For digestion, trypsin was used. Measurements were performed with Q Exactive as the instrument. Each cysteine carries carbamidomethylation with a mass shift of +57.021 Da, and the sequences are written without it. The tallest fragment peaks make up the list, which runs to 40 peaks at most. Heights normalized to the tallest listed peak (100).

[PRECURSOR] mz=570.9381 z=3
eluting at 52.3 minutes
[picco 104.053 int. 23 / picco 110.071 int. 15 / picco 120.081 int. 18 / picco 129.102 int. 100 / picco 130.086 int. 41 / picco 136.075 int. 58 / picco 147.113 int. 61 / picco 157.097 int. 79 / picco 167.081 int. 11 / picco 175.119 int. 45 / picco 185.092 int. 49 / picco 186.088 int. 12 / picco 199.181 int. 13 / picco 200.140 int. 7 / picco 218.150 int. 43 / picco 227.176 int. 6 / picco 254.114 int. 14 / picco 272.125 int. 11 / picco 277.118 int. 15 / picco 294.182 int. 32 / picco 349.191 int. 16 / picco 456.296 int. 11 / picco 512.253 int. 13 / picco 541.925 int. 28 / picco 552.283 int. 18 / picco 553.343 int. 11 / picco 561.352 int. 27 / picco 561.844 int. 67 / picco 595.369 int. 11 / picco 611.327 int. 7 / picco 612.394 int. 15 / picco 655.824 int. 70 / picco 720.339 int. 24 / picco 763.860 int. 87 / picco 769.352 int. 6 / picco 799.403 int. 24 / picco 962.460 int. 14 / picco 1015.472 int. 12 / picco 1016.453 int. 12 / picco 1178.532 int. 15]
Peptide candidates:
1. SPSEPTREESVYMAK | very high, 99%
Theoretical neutral mass: 1709.7931 Da
Matched intensity: 65%
Fragment matches:
imm. M	104.05
y1-H2O	129.10
y1-NH3	130.09
imm. Y	136.08
y1	147.11
a2	157.10
b2-H2O	167.08
b2	185.09
y2-H2O	200.14
y2	218.15
b3-H2O	254.11
b3	272.13
y3	349.19
y4	512.25
y14 3+	541.93
y5	611.33
y11 2+	655.82
y12 2+	720.34
y13 2+	763.86